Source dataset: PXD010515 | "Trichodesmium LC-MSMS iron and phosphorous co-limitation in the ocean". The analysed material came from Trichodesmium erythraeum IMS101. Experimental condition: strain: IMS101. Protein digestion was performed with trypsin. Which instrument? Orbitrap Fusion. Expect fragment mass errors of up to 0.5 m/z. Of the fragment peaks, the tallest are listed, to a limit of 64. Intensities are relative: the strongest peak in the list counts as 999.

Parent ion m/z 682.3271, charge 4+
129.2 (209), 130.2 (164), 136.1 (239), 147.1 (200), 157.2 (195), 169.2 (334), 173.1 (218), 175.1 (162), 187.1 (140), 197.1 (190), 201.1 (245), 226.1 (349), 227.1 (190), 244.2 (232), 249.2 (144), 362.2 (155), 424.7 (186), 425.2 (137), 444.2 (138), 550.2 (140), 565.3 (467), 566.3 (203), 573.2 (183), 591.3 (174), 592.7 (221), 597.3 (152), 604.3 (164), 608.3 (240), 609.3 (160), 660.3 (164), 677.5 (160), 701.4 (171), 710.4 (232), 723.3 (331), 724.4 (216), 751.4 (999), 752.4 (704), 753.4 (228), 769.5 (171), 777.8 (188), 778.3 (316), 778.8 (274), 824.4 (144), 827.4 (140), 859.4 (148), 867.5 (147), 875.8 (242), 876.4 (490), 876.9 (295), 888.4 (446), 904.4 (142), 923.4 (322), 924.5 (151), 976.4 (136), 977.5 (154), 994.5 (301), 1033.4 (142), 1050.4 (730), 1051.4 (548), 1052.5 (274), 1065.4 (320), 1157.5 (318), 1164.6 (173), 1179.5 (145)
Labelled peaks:
147.1 y1
157.2 a2
362.2 y6 2+
424.7 b7 2+
565.3 b5
566.3 b5 isotope
591.3 y5-NH3
608.3 y5
660.3 b11 2+
723.3 y6
751.4 b6
778.3 y13 2+
824.4 y7
827.4 y14 2+
876.4 y15 2+
976.4 b8
1033.4 y9-NH3
1050.4 y9
1051.4 y9 isotope
Plausible peptides:
1) ALQHDWPQPVFNDKPETDANFEK (99%)
PTMs: none
Matched intensity: 37%
Backbone bonds with an ion: 12 of 22
Observed mass: 2725.279 Da
Order not fixed by the main ion series: A1-D5, N12-K14, P15-E16, A19-E22